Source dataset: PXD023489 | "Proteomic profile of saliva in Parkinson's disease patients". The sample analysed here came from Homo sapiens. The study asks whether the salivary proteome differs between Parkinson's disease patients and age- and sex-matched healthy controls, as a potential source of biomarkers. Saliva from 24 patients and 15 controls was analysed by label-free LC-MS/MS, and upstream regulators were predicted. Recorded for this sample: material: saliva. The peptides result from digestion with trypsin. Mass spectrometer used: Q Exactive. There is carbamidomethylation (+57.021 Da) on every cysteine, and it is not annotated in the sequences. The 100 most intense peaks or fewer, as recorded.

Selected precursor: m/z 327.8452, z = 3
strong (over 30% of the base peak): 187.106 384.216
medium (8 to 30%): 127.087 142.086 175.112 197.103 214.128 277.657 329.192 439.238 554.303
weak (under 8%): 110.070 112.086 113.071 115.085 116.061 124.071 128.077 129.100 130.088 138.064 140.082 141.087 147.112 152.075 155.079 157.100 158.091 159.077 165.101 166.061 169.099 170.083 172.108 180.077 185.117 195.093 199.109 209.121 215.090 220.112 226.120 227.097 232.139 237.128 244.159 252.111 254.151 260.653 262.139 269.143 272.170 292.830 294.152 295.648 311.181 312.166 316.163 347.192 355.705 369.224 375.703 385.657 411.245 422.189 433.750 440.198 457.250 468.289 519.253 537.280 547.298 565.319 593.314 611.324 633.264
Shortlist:
1. DVGRPQPGR [firm]
Modifications: none | Chemical formula: C40H68N16O13 | Monoisotopic mass: 980.5152 Da | Mass error: -1.4 ppm | Cleavages seen: 7 of 8 | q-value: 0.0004 | Taxon: Homo sapiens | Measured neutral mass: 980.514 Da
Peak identities:
m/z 232.139: y2
m/z 165.101: y3 2+
m/z 457.250: y4
m/z 554.303: y5
m/z 277.657: y5 2+
m/z 355.705: y6 2+
m/z 384.216: y7 2+
m/z 433.750: y8 2+
m/z 158.091: y1-NH3
m/z 214.128: y2-H2O
m/z 311.181: y3-H2O
m/z 312.166: y3-NH3
m/z 439.238: y4-H2O
m/z 537.280: y5-NH3
m/z 269.143: y5-NH3 2+
m/z 347.192: y6-NH3 2+
m/z 187.106: a2
m/z 127.087: int(PG-CO)
m/z 155.079: int(PG)
m/z 226.120: int(PQ)
m/z 112.086: R-NH3 immonium